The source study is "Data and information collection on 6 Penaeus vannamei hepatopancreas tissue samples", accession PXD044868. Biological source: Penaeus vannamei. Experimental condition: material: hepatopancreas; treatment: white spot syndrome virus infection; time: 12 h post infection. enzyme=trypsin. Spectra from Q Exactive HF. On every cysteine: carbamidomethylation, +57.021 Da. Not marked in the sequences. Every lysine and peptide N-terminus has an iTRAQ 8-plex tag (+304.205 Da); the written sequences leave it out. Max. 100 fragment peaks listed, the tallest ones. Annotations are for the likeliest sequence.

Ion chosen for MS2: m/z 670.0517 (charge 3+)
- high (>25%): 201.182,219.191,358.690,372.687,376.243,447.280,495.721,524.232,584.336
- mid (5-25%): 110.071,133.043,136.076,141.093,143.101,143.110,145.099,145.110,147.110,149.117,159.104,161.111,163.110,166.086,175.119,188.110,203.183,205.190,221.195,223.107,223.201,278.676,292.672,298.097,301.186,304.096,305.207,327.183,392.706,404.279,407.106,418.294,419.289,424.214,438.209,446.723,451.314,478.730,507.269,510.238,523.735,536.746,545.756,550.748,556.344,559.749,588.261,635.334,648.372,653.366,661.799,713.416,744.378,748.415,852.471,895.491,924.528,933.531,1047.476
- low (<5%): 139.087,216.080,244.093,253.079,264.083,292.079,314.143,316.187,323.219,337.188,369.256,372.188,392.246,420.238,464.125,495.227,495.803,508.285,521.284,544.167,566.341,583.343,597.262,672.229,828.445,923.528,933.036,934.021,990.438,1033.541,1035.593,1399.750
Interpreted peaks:
* 451.314 = y1
* 566.341 = y2
* 713.416 = y3
* 828.445 = y4
* 392.246 = b1
* 507.269 = b2
* 635.334 = b3
* 748.415 = b4
* 648.372 = b6 2+
Best hit: SDQLKDFDK (90%)
Modifications: only the fixed ones
Protein's organism: Penaeus vannamei
Observed mass: 2007.133 Da
Order not shown by the fragments: none